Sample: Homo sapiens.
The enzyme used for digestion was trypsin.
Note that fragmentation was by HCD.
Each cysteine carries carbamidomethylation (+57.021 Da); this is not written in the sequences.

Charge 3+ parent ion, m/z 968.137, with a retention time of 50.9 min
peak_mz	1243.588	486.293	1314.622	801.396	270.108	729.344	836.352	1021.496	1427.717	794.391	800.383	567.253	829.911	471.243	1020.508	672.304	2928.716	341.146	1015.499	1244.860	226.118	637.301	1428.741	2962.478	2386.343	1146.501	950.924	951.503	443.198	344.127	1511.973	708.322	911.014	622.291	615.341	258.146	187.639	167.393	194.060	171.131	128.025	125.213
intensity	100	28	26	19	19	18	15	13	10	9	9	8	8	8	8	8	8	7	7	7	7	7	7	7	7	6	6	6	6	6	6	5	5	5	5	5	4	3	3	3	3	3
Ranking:
1) SHAAEAPGDPQAAASLLAPMDVGEEPLEK picked at isotope +1	high
Modified residues: none
Share of listed intensity explained: 70%
Source protein: Ectonucleotide pyrophosphatase/phosphodiesterase family member 1 (ENPP1, P22413)
Precursor neutral mass: 2901.389 Da (M+1 peak)
Residues the ladder does not order: S1-A6, P7-D9, P10-L16, P19-M20, D21-V22, G23-E24, P26-K29
Annotation: internal PQ at 226.118, y(2)-H2O at 258.146, internal PGD at 270.108, internal DPQ at 341.146, internal PMD at 344.127, internal PMDV at 443.198, y(4) at 486.293, b(6) at 567.253, y(5) at 615.341, y(11) 2+ at 622.291, b(15)-H2O 2+ at 672.304, b(16)-NH3 2+ at 729.344, b(17) 2+ at 794.391, y(7) at 801.396, b(18) 2+ at 829.911, b(9) at 836.352, y(9) at 1015.499, y(11) at 1243.588, y(12) at 1314.622, y(13) at 1427.717